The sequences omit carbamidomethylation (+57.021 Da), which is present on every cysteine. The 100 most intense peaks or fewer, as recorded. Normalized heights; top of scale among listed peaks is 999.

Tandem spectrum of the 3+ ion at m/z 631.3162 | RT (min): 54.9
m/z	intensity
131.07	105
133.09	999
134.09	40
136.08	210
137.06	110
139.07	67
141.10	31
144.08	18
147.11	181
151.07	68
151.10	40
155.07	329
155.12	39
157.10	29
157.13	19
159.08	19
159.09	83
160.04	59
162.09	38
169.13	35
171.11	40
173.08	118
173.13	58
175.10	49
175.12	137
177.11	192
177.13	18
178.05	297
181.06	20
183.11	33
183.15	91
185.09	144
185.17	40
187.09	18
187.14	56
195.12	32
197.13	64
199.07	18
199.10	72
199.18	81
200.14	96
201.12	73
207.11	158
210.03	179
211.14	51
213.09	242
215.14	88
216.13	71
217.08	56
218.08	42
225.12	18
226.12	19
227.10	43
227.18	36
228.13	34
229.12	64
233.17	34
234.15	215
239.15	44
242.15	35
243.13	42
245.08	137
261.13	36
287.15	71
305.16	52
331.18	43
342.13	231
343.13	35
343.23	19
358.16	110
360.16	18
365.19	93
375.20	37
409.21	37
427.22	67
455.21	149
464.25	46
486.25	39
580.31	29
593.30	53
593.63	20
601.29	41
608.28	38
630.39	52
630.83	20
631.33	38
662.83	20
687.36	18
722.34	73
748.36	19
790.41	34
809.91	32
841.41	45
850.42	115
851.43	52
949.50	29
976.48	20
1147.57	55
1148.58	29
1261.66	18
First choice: IPDEIIDM[Oxidation]VKEEVMSK 99%
Calculated monoisotopic mass: 1890.9319 Da
Mass error: -2.7 ppm
Measured neutral mass: 1890.927 Da
Residues whose order the peaks leave open: D3-E4, I6-M8, V9-K10
Ion assignments: 234.15 = y2; 147.11 = y1; 455.21 = b4; 365.19 = y3; 183.15 = a2; 722.34 = y6; 216.13 = y2-18; 427.22 = a4; 1147.57 = y10-64; 593.30 = y5; 211.14 = b2; 464.25 = y4; 841.41 = y14^2+; 1148.58 = y10-64 13C; 949.50 = y8; 630.83 = y11-64^2+; 593.63 = y15^3+; 662.83 = y11^2+

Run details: The material is from Xenopus laevis. The study isolates L-bodies, RNA-protein condensates involved in RNA localization in Xenopus oocytes, and characterizes their proteome. Cross-linked stage II oocyte lysate was separated by size-exclusion chromatography, and void-volume fraction pools were immunoprecipitated with antibodies against an hnRNP protein or Staufen, or with control IgG, for LC-MS/MS. Recorded for this sample: material: oocyte lysate, cross-linked, size-exclusion void-volume fractions; time: stage II oocyte. Digestion enzyme: trypsin. These spectra were measured on Q Exactive.